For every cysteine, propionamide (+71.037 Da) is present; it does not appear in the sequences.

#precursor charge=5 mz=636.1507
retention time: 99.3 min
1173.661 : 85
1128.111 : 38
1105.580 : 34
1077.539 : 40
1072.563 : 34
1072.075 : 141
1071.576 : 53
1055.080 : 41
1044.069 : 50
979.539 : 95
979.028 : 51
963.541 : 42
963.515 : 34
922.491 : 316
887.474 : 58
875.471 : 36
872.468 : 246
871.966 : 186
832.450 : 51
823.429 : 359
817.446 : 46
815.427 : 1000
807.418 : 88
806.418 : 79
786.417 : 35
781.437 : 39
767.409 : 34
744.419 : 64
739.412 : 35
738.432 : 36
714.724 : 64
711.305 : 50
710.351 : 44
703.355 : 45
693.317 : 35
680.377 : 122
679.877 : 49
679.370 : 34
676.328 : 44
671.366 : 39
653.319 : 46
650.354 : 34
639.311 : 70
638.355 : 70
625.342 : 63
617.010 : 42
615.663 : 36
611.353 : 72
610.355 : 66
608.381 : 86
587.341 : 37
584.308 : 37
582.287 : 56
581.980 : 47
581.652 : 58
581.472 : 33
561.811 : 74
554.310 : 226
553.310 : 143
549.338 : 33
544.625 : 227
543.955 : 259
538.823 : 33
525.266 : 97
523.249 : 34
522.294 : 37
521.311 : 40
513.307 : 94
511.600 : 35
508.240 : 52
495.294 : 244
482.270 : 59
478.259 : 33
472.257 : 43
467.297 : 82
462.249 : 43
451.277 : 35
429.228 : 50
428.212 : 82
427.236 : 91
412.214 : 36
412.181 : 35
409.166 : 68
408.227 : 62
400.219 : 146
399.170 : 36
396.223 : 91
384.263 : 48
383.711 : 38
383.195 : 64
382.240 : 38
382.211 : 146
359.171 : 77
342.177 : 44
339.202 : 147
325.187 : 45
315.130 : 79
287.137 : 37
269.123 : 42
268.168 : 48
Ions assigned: 553.31: y5, 561.81: y9 2+, 611.35: y10 2+ +V, 679.88: y11 2+ +H, 511.60: y12 3+ +C, 815.43: y13 2+ +P, 543.96: y13 3+, 871.97: y14 2+ +I, 581.65: y14 3+, 979.03: y16 2+ +LT, 1071.58: y19 2+ +GGA, 714.72: y19 3+, 1128.11: y20 2+ +L, 428.21: b5, 525.27: b6 +P, 638.36: b7 +L, 823.43: b9 +QG, 922.49: b10 +V, 875.47: b25 3+, 342.18: y3-NH3, 1105.58: y9-NH3, 671.37: y11-NH3 2+, 806.42: b9-NH3, 400.22: a5, 610.36: a7, 315.13: internal-AGDA, 339.20: internal-PLQ, 396.22: internal-PLQG, 409.17: internal-PCH, 495.29: internal-PLQGV, 608.38: internal-PLQGVL, 872.47: y14 2+ 13C
Peptide: IAGDAPLQGVLGGALTIPCHVHYLRPPPSR [90%]
Modifications: only the fixed ones; Precursor mass error: +3.0 ppm; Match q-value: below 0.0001; From protein: Brevican core protein (BCAN, Q96GW7); Residues: 39-68; Order taken from the database: I1-A5, Q8-G9, G12-A14, L15-T16, H22-R25, P26-R30

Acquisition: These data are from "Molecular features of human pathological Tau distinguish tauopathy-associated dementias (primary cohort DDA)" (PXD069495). The sample comes from Homo sapiens. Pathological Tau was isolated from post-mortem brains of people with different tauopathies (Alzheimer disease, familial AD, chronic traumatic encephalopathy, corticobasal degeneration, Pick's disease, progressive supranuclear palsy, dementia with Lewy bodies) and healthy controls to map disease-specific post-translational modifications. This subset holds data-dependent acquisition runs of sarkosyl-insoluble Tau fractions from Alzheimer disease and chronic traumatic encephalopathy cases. Experimental condition: material: cerebral cortex; clinical group: chronic traumatic encephalopathy; extract: sarkosyl-insoluble fraction. The proteins had been digested by trypsin. MS instrument: timsTOF Pro.